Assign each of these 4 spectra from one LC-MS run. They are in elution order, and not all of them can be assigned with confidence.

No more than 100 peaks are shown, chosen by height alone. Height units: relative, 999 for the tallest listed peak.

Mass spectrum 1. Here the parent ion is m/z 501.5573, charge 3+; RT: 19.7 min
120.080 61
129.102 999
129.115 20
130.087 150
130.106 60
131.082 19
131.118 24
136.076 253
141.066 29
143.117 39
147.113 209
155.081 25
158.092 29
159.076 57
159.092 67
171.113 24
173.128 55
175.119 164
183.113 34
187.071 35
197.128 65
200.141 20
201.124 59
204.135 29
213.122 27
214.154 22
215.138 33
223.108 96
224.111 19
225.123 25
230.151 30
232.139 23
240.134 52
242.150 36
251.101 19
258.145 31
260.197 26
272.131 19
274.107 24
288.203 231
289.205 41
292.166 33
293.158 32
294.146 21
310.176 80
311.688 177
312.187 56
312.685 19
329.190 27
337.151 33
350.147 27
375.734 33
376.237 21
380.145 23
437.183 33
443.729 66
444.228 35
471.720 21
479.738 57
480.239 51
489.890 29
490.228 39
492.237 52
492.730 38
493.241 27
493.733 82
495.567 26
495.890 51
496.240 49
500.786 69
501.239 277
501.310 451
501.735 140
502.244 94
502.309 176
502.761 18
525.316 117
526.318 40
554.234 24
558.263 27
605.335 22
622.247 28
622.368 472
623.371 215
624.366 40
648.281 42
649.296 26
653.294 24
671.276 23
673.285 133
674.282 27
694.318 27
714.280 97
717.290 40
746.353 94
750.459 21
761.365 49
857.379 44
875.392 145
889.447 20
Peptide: unidentified

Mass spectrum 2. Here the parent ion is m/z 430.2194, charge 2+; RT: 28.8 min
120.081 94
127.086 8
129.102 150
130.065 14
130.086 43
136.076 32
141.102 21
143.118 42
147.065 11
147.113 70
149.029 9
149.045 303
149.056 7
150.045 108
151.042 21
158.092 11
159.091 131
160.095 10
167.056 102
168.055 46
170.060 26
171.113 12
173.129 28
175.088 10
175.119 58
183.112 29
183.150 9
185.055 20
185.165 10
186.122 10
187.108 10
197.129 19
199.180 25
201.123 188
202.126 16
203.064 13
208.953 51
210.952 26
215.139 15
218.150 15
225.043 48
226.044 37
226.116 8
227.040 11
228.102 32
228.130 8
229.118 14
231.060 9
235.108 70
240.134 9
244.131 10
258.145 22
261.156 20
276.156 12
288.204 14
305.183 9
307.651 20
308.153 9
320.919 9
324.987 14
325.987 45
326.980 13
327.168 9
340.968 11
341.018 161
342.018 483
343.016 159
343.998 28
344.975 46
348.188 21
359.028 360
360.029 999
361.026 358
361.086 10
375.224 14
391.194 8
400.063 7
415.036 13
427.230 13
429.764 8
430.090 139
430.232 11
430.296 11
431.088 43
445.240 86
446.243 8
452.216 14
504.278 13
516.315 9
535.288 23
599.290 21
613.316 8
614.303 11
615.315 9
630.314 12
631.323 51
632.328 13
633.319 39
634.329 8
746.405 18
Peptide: DIWPSNK 80%
Ion assignments:
129.102,y1-H2O+
130.086,y1-NH3+
147.113,y1+
159.091,immonium W
160.095,immonium W 13C
201.123,a2+
202.126,a2+ 13C
229.118,b2+
244.131,y2-NH3+
261.156,y2+
307.651,y5-NH3++
308.153,y5-NH3++ 13C
348.188,y3+
427.230,y4-H2O+
445.240,y4+
446.243,y4+ 13C
631.323,y5+
632.328,y5+ 13C

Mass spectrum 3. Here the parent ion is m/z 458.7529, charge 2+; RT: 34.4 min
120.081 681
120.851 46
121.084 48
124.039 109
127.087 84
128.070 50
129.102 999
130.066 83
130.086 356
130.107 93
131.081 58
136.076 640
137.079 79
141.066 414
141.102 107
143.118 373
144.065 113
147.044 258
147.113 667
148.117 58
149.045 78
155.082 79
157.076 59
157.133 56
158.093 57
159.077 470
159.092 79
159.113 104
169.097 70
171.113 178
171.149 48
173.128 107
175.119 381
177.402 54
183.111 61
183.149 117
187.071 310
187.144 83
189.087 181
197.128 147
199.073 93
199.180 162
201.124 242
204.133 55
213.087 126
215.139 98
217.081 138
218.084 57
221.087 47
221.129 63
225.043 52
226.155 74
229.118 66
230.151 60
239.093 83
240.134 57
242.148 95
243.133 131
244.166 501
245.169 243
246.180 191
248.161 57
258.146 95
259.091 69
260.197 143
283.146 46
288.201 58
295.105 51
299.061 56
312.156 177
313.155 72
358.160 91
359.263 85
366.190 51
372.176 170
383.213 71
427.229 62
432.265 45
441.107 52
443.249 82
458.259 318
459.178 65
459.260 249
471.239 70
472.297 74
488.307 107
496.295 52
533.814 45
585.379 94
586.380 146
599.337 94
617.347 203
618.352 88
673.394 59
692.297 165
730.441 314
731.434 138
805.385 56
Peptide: GELEEVLK 95%
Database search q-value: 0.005
Stretches of unproven order: G1-E2
Ion assignments:
129.102,y1-H2O+
130.086,y1-NH3+
130.107,y1-H2O+ 13C
147.113,y1+
148.117,y1+ 13C
159.077,a2+
187.071,b2+
260.197,y2+
358.160,int EEV
359.263,y3+
372.176,int ELE
488.307,y4+
599.337,y5-H2O+
617.347,y5+
618.352,y5+ 13C
730.441,y6+

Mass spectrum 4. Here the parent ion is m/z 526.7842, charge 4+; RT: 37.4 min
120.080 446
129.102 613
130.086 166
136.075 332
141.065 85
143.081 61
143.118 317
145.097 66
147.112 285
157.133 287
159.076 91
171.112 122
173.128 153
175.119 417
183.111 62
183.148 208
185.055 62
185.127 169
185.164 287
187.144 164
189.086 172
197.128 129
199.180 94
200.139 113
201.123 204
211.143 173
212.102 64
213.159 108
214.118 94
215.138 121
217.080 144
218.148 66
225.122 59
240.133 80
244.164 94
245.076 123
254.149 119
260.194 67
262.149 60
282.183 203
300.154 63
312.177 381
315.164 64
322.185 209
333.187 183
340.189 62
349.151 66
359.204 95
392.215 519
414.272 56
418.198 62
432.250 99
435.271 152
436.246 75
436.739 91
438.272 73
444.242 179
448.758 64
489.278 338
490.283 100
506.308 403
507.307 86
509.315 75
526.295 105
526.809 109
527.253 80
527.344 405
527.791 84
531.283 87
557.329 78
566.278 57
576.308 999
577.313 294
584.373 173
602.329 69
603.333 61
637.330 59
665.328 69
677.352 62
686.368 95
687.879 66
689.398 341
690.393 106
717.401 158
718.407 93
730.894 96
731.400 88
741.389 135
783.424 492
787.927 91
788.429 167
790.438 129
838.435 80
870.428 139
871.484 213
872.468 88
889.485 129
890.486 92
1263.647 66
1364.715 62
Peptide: unidentified

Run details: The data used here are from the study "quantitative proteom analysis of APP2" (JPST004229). The specimen is from Arabidopsis thaliana. Proteins were subjected to digestion with trypsin. Mass spectrometer: Orbitrap Exploris 480. Fragmentation method: HCD.